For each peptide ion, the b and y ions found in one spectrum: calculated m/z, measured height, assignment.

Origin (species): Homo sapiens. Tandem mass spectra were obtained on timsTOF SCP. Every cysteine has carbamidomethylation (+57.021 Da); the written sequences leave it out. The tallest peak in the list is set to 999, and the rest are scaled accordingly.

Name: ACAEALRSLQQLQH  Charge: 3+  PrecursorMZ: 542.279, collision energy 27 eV
232.08 155 b2
284.14 274 y2
386.69 70 b7^2
397.22 239 y3
430.21 289 b8^2
505.28 394 y8^2
525.28 246 y4
561.82 514 y9^2
597.34 63 y10^2
614.81 260 b11^2
661.86 500 y11^2
697.38 999 y12^2
772.38 197 b7
777.40 774 y13^2

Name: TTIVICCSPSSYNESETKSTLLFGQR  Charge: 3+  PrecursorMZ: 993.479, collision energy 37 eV
316.19 457 b3
360.20 211 y3
415.26 999 b4
507.27 221 y4
528.34 467 b5
620.35 236 y5
640.35 321 y11^2
688.37 286 b6
834.48 216 y7
848.40 100 b7
921.52 286 y8
930.46 472 y16^2
935.43 377 b8
1022.50 356 y18^2
1146.03 236 y20^2

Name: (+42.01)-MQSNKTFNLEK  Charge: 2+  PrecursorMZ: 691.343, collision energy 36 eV
276.16 999 y2
302.12 922 b2
389.15 595 b3
389.24 892 y3
503.28 743 y4
631.29 274 b5
650.35 725 y5
732.33 256 b6
751.40 613 y6
879.40 202 b7
879.49 178 y7
993.45 208 b8
993.54 274 y8
1080.57 208 y9
1106.53 387 b9
1208.63 297 y10
1235.57 54 b10

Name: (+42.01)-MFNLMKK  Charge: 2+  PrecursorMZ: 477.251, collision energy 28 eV
275.21 781 y2
321.13 387 b2
406.25 999 y3
435.17 362 b3
519.33 395 y4
548.25 660 b4
633.38 451 y5
780.44 427 y6

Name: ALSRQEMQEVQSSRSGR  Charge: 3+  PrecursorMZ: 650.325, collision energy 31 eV
272.16 742 b3
281.66 761 y5^2
319.17 534 y3
325.17 999 y6^2
343.19 930 b6^2
428.26 524 b4
438.74 613 y8^2
537.26 643 b9^2
586.79 653 b10^2
632.81 524 y11^2
649.34 712 y6
685.36 594 b6
694.34 89 b12^2
697.33 692 y12^2
761.36 415 y13^2
777.40 455 y7
815.90 554 b14^2
816.40 495 b7
859.42 406 b15^2
876.46 198 y8
887.93 574 b16^2
1005.51 119 y9
1172.57 465 b10

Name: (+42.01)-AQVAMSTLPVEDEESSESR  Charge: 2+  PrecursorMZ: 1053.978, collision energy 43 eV
242.11 393 b2
262.15 260 y2
341.18 400 b3
391.19 440 y3
412.22 999 b4
478.23 460 y4
543.26 453 b5
565.26 313 y5
630.29 313 b6
694.30 60 y6
823.34 340 y7
844.42 306 b8
1067.41 306 y9
1263.53 133 y11

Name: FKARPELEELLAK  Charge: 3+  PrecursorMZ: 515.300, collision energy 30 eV
276.17 695 b2
331.23 542 y3
365.21 86 b6^2
408.25 771 y7^2
444.32 495 y4
486.27 923 b8^2
503.31 371 b4
521.29 885 y9^2
550.79 999 b9^2
573.36 400 y5
599.35 86 y10^2
600.36 400 b5
607.33 733 b10^2
634.86 580 y11^2
663.87 485 b11^2
698.91 856 y12^2
699.39 657 b12^2
702.40 438 y6
729.40 457 b6
842.49 181 b7
971.53 447 b8
1100.57 371 b9

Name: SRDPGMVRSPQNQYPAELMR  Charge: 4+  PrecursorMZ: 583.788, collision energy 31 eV
244.14 305 b2
306.16 513 y2
310.17 486 y5^2
358.69 444 y6^2
359.17 763 b3
419.24 236 y3
440.22 381 y7^2
450.23 999 b8^2
493.75 479 b9^2
513.24 160 b5
548.29 479 y4
561.27 694 y9^2
606.30 430 b11^2
619.32 562 y5
625.30 201 y10^2
644.28 270 b6
663.32 520 b12^2
716.38 992 y6
727.35 603 b13^2
795.40 305 y13^2
808.88 354 b14^2
857.41 291 b15^2
879.44 160 y7